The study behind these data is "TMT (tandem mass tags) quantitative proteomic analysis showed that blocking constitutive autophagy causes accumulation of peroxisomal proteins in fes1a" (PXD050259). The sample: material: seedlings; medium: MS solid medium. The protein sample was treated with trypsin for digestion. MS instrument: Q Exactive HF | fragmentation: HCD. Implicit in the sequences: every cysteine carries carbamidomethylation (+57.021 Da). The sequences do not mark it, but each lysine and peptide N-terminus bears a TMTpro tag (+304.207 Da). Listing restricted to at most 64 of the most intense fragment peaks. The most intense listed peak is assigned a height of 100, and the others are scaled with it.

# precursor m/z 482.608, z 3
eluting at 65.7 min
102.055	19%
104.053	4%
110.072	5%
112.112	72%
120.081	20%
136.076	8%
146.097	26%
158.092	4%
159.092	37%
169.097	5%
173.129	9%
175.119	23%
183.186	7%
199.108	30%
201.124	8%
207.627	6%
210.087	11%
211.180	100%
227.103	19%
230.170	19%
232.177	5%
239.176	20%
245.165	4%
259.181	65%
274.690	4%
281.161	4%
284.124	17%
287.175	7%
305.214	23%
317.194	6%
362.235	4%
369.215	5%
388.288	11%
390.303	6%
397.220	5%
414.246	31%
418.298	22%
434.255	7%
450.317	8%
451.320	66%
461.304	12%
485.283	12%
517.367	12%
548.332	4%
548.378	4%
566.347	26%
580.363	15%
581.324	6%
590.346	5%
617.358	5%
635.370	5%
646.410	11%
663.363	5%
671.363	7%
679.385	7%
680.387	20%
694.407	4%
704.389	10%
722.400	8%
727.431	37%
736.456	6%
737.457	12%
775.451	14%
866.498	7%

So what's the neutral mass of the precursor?
1444.802 Da. Working: subtract the proton mass 1.00728 from the m/z, then multiply by 3.

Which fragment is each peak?
175.119: y1, 317.194: y3, 414.246: y4, 207.627: y4(2+), 485.283: y5, 671.363: y6, 418.298: b1, 517.367: b2, 646.410: b3, 775.451: b4, 158.092: y1-NH3, 397.220: y4-NH3, 390.303: a1, 102.055: immonium E, 159.092: immonium W, 305.214: cleaved tag

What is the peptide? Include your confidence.
LVEEWAPAAR
Match probability: 99%